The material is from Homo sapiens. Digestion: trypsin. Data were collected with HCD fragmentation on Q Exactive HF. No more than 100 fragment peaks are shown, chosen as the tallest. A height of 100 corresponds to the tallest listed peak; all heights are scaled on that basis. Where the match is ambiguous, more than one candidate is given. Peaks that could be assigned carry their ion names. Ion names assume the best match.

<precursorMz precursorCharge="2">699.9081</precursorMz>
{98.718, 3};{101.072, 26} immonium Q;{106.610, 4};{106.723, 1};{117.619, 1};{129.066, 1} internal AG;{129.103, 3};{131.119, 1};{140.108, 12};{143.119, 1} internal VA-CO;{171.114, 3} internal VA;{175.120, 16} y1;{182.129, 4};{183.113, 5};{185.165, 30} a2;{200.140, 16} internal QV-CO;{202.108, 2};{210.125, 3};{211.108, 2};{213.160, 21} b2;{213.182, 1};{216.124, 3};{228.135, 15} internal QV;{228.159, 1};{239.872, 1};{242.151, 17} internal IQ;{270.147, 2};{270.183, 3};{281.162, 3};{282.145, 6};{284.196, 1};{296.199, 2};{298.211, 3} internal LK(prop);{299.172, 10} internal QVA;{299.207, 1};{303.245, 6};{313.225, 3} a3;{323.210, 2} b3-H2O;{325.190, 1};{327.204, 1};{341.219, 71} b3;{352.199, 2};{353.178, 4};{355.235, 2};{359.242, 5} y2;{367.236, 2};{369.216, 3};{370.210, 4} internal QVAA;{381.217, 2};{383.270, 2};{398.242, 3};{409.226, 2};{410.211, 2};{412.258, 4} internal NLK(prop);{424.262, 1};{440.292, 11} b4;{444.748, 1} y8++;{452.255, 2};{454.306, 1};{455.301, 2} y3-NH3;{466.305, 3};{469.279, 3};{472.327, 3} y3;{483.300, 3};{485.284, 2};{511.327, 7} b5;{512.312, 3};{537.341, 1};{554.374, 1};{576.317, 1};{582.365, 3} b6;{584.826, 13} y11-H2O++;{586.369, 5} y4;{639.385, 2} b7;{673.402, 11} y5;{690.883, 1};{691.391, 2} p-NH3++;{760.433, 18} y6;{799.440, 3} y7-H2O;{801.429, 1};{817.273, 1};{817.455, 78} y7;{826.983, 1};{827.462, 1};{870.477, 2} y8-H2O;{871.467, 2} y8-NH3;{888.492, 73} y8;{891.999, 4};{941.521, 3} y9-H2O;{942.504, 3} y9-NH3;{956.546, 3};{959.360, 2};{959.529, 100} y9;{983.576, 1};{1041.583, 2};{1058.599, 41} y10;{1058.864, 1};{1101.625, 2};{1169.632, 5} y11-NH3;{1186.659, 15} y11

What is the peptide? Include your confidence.
VIQVAAGSSNLK(prop)R [good]

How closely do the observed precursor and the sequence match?
The error is +1.8 ppm, given a calculated m/z of 699.9068.

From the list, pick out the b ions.
b2, b3, b4, b5, b6 and b7.

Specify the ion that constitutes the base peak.
m/z: 959.529 | Ion: y9 | Description: the last 9 residues (AAGSSNLKR), charge 1+

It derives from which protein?
Aldehyde dehydrogenase, mitochondrial (ALDH2, P05091), residues 269 to 281.